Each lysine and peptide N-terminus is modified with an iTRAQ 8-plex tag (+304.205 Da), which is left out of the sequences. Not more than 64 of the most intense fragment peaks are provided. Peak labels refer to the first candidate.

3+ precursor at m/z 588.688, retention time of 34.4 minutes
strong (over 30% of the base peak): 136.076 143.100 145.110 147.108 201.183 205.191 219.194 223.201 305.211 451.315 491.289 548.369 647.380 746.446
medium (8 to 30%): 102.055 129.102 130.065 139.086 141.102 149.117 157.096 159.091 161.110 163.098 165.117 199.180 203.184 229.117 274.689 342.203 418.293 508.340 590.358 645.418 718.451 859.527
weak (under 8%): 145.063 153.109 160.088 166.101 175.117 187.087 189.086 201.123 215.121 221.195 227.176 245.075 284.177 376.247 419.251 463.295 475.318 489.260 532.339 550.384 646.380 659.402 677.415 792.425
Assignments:
  102.055 imm E
  159.091 imm W
  274.689 y2++
  305.211 tag ion
  342.203 internal-ILD
  451.315 y1+
  463.295 a1+
  491.289 b1+
  548.369 y2+
  590.358 b2+
  647.380 b3+
  659.402 y3-H2O+
  677.415 y3+
  718.451 a4+
  746.446 b4+
  792.425 y4+
  859.527 b5+
Proposed sequence: WVGVILDEPK
Assignment confidence: 99%
PTMs: only the fixed ones; Molecular formula: C69[13C]14H134N18[15N]2O21; Calculated monoisotopic mass: 1763.0443 Da; Share of listed intensity explained: 41%; Cleavages seen: 9 of 9; Precursor neutral mass: 1763.042 Da

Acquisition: Organism of origin: Acanthochromis polyacanthus. Whole brain proteins from AllPrep flow-through, acetone precipitated, urea lysis, trypsin digestion, Sep-Pak desalting, iTRAQ 8-plex labelling of pooled samples, SCX fractionation into 15 fractions, nanoLC-MS/MS on Q Exactive HF, positive mode, top-10 HCD, three technical replicates. Experimental condition: material: whole brain; time: juvenile, 5 weeks old; extract: protein, tryptic peptides, SCX fractionated; mixed channels: control and elevated CO2 (short-term, long-term, inter-generational) for sensitive and tolerant parental phenotypes. Protein digestion was performed with trypsin. The experiment used Q Exactive HF as its mass spectrometer.